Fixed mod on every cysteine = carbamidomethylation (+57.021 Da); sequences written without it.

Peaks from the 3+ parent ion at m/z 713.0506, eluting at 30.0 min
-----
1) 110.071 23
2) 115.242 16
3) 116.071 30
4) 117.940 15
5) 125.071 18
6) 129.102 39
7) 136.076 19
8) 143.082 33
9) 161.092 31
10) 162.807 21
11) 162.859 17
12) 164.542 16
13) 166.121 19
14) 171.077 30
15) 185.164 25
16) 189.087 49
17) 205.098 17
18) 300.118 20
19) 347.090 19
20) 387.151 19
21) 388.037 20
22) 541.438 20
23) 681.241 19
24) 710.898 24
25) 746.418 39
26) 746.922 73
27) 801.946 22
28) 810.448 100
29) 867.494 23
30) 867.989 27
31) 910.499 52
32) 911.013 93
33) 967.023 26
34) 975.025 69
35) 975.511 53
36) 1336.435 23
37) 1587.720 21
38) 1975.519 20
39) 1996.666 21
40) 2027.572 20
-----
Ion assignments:
* 810.448 = y6
* 710.898 = y11++
* 746.418 = y12++ +A
* 910.499 = y15++ +SLQ
* 975.025 = y16++ +E
* 189.087 = b2 +ST
* 129.102 = y1-H2O
* 801.946 = y13-NH3++
* 171.077 = b2-H2O
* 300.118 = b3-H2O
* 387.151 = b4-H2O
* 161.092 = a2
* 136.076 = imm Y
Interpretation: STESLQANVQRLKEYRSK (confidence 0.90)
Modified residues: none | Formula: C90H153N29O31 | Error: +0.6 ppm | Share of listed intensity explained: 41% | Backbone bonds with an ion: 5 of 17 | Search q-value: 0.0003 | Organism: Homo sapiens

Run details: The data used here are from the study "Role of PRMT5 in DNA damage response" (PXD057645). Sample: Homo sapiens. Experimental condition: treatment: untreated. Digestion of the proteins employed trypsin. The fragmentation method was HCD, and the measurements were made on Orbitrap Exploris 240.